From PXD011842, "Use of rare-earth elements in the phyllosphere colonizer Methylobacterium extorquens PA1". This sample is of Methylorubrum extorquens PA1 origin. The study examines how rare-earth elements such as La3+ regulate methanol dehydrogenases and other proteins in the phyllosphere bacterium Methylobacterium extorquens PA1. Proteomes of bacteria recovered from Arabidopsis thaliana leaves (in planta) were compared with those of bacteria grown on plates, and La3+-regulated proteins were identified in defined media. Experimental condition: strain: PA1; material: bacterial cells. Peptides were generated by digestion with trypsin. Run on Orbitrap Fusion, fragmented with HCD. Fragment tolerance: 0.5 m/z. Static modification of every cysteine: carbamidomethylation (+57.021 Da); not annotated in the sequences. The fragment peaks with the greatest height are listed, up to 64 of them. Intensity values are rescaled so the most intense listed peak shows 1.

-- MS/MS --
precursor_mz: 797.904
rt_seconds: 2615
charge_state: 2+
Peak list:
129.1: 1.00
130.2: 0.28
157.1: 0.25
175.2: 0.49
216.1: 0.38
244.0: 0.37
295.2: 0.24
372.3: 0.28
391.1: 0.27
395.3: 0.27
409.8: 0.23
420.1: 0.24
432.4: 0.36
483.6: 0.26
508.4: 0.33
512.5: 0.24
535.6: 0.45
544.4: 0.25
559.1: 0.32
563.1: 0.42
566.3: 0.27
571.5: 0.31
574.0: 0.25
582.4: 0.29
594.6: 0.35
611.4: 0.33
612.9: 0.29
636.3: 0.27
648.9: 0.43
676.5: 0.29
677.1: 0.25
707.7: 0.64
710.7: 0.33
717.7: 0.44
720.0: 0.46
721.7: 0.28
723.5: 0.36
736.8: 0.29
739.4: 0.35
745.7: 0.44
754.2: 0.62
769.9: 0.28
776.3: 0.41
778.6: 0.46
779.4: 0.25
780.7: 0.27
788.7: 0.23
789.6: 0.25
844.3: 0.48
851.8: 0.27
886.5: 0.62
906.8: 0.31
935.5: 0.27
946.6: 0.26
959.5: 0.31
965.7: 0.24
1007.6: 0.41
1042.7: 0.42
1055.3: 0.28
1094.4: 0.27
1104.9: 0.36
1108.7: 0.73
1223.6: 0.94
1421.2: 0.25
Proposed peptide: GVSKDTTQAAQWFR (almost certain, 99%)
Modified residues: none
Chemical formula: C70H107N21O22
Theoretical neutral mass: 1593.7900 Da
Share of listed intensity explained: 37%
Bonds covered: 11 of 13
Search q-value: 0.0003
Observed mass: 1593.793 Da
Residues the ladder does not order: G1-V2, W12-F13
Matched peaks:
  175.2 y1
  508.4 y3
  636.3 y4
  707.7 y5
  778.6 y6
  906.8 y7
  1007.6 y8
  1108.7 y9
  1223.6 y10
  676.5 y11^2
  720.0 y12^2
  157.1 b2
  244.0 b3
  372.3 b4
  959.5 b10
  544.4 b11^2
  129.1 a2
  216.1 a3
  779.4 y6 iso1